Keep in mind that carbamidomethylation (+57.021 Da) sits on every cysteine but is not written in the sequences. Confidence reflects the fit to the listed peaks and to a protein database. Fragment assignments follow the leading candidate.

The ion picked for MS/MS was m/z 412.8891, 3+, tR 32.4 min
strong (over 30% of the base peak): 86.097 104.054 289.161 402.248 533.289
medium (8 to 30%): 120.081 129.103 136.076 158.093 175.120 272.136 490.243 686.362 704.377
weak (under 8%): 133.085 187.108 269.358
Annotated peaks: y1 175.120 | y3 289.161 | y4 402.248 | y5 533.289 | b4 490.243 | b6 704.377 | y1-NH3 158.093 | y3-NH3 272.136 | b6-H2O 686.362 | L/I immonium 86.097 | M immonium 104.054 | F immonium 120.081
Putative peptide: FRGELTMLGGR, probability 99%
Mods: none | Calculated mass: 1235.6445 Da | Mass error: +0.8 ppm | Intensity explained: 89% | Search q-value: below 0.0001 | Organism: Caulobacter vibrioides | Neutral mass: 1235.645 Da

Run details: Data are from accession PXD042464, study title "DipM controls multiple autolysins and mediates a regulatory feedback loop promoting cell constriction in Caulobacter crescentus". The material is from Caulobacter vibrioides. Recorded for this sample: strain: NA1000 derivative; material: cells; extract: anti-FLAG co-immunoprecipitation after formaldehyde crosslinking. The proteins underwent trypsin digestion. MS2 spectra: HCD, acquired on Q Exactive Plus.